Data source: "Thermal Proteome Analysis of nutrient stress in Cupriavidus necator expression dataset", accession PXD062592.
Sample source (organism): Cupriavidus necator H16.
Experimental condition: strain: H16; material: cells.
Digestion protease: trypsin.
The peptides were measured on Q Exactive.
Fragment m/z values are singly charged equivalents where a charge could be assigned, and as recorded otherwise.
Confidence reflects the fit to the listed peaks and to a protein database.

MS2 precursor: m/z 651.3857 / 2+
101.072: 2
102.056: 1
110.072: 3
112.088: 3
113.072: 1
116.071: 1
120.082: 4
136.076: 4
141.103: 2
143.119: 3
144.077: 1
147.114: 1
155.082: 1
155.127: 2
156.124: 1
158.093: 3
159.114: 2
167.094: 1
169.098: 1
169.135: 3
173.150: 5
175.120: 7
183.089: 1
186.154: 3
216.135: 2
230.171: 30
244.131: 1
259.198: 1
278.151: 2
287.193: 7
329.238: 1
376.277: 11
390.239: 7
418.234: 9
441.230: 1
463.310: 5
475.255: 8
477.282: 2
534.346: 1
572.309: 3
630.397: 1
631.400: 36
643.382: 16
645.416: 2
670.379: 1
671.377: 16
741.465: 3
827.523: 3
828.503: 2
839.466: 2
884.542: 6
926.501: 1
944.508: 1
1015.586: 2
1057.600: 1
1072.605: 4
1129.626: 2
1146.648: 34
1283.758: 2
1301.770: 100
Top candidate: (tmt)-GMGPVPASK(tmt)
Match confidence: confident
Explained intensity: 69%; Peptide ends: one end was not made by the enzyme; Residues the ladder does not order: none
Peak assignments: 230.17 intact tag, 259.20 a1, 287.19 b1, 376.28 y1, 390.24 a2, 418.23 b2, 463.31 y2, 475.26 b3, 534.35 y3, 572.31 b4, 631.40 y4, 643.38 a5, 671.38 b5, 827.52 y6, 839.47 b7, 884.54 y7, 926.50 b8, 1015.59 y8, 1301.77 p